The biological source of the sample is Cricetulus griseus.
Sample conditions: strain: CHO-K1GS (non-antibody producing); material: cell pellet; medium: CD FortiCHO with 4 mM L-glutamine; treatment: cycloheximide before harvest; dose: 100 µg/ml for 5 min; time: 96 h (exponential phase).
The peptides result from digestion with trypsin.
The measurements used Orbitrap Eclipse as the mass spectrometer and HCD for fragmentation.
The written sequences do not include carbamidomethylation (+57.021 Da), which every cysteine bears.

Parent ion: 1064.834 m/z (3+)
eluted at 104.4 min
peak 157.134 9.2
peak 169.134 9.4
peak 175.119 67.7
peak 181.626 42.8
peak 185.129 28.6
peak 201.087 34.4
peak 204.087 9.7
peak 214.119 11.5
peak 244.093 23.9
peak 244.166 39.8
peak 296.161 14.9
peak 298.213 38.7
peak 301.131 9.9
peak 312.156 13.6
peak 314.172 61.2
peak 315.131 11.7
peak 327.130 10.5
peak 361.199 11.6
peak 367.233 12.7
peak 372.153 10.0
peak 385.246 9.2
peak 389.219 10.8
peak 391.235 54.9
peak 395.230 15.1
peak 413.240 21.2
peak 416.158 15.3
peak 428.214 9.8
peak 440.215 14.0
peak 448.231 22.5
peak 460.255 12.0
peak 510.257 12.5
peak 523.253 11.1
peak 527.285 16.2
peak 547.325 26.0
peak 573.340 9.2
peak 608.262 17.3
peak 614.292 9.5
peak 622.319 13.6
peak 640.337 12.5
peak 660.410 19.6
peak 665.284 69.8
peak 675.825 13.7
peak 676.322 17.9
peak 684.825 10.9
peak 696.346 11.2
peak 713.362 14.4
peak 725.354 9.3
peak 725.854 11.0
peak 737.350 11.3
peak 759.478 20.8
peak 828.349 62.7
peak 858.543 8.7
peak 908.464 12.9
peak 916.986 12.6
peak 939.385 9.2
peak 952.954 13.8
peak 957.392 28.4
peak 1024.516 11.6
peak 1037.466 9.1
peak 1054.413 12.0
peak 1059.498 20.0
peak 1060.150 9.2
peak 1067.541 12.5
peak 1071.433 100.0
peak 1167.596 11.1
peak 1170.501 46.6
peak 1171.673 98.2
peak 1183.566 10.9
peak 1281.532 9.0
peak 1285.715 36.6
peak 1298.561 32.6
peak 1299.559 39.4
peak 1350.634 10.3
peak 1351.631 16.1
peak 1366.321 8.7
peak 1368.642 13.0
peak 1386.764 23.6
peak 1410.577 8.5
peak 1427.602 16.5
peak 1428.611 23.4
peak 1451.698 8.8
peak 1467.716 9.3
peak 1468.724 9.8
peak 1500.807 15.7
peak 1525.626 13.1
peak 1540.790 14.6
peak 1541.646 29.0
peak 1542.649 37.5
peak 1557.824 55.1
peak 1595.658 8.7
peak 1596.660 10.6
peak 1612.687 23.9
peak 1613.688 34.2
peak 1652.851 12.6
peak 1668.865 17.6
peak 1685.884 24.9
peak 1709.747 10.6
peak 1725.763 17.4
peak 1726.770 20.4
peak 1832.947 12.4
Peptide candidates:
1. EALVNWDPVDQTVLANEQVNEYGCSWR: secure
Modifications: only the fixed ones
Chemical formula: C139H206N38O47S
Share of listed intensity explained: 56%
Bond coverage: 21 of 26
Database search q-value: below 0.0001
Residues the ladder does not order: E1-A2, D7-V9, D10-T12
Peak annotations: 157.13 [internal AL-28], 175.12 [y1], 185.13 [internal AL], 201.09 [b2], 214.12 [internal VN], 244.09 [internal DQ], 296.16 [b3-18], 301.13 [internal NW], 312.16 [internal DPV], 314.17 [b3], 315.13 [internal ANE], 361.20 [y2], 372.15 [internal NEQ], 385.25 [a4], 395.23 [b4-18], 413.24 [b4], 416.16 [internal NWD], 428.21 [internal LANE], 440.22 [internal PVDQ], 448.23 [y3], 510.26 [b5-17], 527.29 [b5], 608.26 [y4], 665.28 [y5], 713.36 [b6], 828.35 [y6], 939.39 [y7-18], 957.39 [y7], 1024.52 [b9], 1054.41 [y8-17], 1071.43 [y8], 1170.50 [y9], 1281.53 [y10-17], 1298.56 [y10], 1299.56 [y10 isotope], 1350.63 [b12-18], 1351.63 [b12-18 isotope], 1368.64 [b12], 1410.58 [y11-17], 1427.60 [y11], 1428.61 [y11 isotope], 1467.72 [b13], 1468.72 [b13 isotope], 1541.65 [y12], 1542.65 [y12 isotope], 1595.66 [y13-17], 1596.66 [y13-17 isotope], 1612.69 [y13], 1613.69 [y13 isotope], 1725.76 [y14], 1726.77 [y14 isotope]